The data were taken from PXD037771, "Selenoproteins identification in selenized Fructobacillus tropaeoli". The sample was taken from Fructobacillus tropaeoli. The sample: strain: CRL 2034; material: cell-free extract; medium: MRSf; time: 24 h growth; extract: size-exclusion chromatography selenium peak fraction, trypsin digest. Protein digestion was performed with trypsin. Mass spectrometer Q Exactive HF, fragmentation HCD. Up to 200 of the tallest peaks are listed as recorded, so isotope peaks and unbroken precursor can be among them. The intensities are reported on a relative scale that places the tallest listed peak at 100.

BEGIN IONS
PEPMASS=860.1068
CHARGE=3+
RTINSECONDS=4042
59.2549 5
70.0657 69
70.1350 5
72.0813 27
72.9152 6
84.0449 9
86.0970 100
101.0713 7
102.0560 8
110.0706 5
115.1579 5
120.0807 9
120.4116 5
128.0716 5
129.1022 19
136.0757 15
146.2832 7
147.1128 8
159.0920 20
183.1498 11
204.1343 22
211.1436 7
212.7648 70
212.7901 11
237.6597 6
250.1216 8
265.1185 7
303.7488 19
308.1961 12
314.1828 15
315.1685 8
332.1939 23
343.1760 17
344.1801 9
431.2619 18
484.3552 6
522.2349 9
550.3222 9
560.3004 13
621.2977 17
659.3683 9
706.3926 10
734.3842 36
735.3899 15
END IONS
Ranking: {"RSYDVLPPLLENYEETVEVQGK": "90%"}
Modified residues: none
Elemental formula: C115H180N28O39
Monoisotopic mass: 2577.2962 Da
Error: +0.9 ppm
From protein: 2,3-bisphosphoglycerate-dependent phosphoglycerate mutase (gpmA, A0A3F3HHC1)
Stretches of unproven order: R1-D4, P7-T16
Fragment matches: 86.10 = imm. L/I | 70.07 = imm. P | 734.38 = b6 | 72.08 = imm. V | 332.19 = y3 | 204.13 = y2 | 129.10 = y1-H2O | 431.26 = y4 | 621.30 = b5 | 314.18 = y3-H2O | 735.39 = b6 isotope | 136.08 = imm. Y | 560.30 = y5 | 308.20 = LPP internal | 183.15 = LP-CO internal | 706.39 = a6 | 659.37 = y6 | 522.23 = b4 | 550.32 = PPLLE internal | 84.04 = imm. E-H2O | 147.11 = y1 | 315.17 = y3-NH3 | 102.06 = imm. E | 211.14 = LP internal | 101.07 = imm. Q